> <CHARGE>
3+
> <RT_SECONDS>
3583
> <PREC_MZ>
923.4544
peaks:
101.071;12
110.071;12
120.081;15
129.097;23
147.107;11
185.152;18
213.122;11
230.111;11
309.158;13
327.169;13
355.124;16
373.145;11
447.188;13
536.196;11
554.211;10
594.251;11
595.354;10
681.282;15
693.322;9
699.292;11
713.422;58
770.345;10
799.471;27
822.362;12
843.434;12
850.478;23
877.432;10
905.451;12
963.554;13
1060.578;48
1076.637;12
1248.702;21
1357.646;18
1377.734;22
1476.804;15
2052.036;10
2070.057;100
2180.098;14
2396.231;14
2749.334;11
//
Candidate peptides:
- QEDPTQPGYEFVEGDLLHPIENIK (prob. 90%)
Chemical formula: C124H186N30O42 | Calculated mass: 2767.3341 Da | Share of listed intensity explained: 60% | Bonds covered: 9 of 23 | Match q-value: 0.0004 | Stretches of unproven order: Q1-D3, P4-Q6, P7-F11, G14-D15, P19-K24
Matched peaks: a1 = 101.071; Imm-H = 110.071; Imm-F = 120.081; a2 = 230.111; b3-H2O = 355.124; internal PGYE = 447.188; b5-NH3 = 554.211; b6-H2O = 681.282; internal PGYEFV = 693.322; b6 = 699.292; y6 = 713.422; y7 = 850.478; y8 = 963.554; y9 = 1076.637; y11 = 1248.702; y12 = 1377.734; y13 = 1476.804; y18-H2O = 2052.036; y18 = 2070.057; y19-H2O = 2180.098; y21 = 2396.231

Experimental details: Peptides were generated by digestion with trypsin.